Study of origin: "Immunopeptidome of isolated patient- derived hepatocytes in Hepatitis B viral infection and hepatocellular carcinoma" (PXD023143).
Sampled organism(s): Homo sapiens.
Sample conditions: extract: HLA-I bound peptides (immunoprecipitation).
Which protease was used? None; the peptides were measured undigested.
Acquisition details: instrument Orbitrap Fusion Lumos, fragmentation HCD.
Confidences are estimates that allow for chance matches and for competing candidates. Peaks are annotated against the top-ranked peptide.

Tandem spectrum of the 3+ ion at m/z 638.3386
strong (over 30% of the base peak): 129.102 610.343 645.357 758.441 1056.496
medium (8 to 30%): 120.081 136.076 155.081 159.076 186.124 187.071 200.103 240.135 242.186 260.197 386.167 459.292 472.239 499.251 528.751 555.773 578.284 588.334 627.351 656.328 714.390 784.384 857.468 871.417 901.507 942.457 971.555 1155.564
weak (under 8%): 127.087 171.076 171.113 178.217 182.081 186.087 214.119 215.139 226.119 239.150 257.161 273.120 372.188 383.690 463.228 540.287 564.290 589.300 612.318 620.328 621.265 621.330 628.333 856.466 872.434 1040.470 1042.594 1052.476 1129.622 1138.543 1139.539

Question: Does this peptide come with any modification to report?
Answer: No, nothing to report.

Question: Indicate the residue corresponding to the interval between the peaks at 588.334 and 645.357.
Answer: Difference 57.023, in line with glycine (G) (residue mass 57.021).

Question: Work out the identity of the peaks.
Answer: 159.08: int. SA, 171.11: int. LG, 186.09: int. AN, 186.12: int. NV-28, 187.07: int. GE, 200.10: int. AQ, 214.12: int. NV, 242.19: b2, 257.16: int. QK, 260.20: y2, 273.12: int. SAN, 372.19: int. SANV, 383.69: b7-18^2, 386.17: int. GEAQ, 459.29: y4, 472.24: b4, 528.75: b10^2, 578.28: b11^2, 588.33: y5, 627.35: y6-18, 628.33: y6-17, 645.36: y6, 656.33: b6, 758.44: y7, 784.38: b7, 871.42: b8, 942.46: b9, 971.56: y9, 1042.59: y10, 1056.50: b10, 1129.62: y11, 1138.54: b11-17, 1139.54: b11-17 iso1, 1155.56: b11

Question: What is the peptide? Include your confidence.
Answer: LKDDPSQSANVLGEAQKL
Chance of being right: 99%
Runners-up: -